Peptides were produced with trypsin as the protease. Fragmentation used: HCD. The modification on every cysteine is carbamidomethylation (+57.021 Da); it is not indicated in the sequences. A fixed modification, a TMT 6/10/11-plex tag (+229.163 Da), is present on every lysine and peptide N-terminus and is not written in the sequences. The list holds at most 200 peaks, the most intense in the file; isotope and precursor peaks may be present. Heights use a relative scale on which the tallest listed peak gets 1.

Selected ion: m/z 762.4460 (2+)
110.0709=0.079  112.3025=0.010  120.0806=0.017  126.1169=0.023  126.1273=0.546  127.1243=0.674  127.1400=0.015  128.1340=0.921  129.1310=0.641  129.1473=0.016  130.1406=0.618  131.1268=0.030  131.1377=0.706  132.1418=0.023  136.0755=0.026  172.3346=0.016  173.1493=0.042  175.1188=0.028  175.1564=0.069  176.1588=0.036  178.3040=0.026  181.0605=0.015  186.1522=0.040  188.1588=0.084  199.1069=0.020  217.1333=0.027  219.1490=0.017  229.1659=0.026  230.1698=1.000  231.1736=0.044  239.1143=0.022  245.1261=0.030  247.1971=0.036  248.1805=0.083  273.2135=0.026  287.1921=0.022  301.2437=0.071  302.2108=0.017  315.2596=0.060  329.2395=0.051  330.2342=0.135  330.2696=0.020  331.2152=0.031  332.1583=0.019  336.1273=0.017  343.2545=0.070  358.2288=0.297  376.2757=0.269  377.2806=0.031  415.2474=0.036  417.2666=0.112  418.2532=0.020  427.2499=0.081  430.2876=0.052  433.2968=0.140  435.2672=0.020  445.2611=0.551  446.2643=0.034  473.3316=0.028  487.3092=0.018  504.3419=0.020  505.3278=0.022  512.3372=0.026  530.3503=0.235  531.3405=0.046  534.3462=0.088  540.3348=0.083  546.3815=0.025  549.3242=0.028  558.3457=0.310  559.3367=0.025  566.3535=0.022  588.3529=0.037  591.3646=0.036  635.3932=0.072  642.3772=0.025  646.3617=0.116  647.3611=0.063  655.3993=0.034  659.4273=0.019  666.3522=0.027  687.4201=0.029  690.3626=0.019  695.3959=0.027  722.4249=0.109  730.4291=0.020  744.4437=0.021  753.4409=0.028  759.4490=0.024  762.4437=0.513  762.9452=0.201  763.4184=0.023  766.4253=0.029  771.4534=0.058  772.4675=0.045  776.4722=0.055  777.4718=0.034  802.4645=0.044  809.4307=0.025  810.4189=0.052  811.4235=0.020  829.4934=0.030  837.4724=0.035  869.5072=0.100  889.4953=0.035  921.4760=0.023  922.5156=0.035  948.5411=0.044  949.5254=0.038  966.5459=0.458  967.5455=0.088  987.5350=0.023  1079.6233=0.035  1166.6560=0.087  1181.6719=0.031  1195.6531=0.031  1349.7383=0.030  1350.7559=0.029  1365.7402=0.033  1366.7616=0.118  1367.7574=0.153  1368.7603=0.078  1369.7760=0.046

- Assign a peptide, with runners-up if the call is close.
  QSLPFSTTGK (near certain)

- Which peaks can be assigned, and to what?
  230.17 whole tag, 128.13 tag reporter, 131.14 tag reporter, 127.12 tag reporter, 129.13 tag reporter, 130.14 tag reporter, 445.26 b2, 126.13 tag reporter, 762.44 prec 2+, 966.55 y7, 558.35 b3, 358.23 b1, 376.28 y1, 530.35 a3, 762.95 prec 2+ isotope, 433.30 y2, 330.23 a1, 417.27 a2, 722.42 y5, 967.55 y7 isotope, 534.35 y3, 1166.66 y9, 540.33 b3-H2O, 427.25 b2-H2O, 635.39 y4, 802.46 b5, 231.17 whole tag isotope, 948.54 y7-H2O, 949.53 y7-NH3, 1079.62 y8, 889.50 b6, 446.26 b2 isotope, 655.40 b4, 377.28 y1 isotope, 245.13 internal-PF, 753.44 prec-H2O 2+, 217.13 internal-PF-CO, 132.14 tag reporter isotope, 126.12 tag reporter, 332.16 internal-PFS, 120.08 imm(F), 127.14 tag reporter

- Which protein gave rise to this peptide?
  Elongator complex protein 1 (Elp1, Q7TT37, Mus musculus), residues 334 to 343.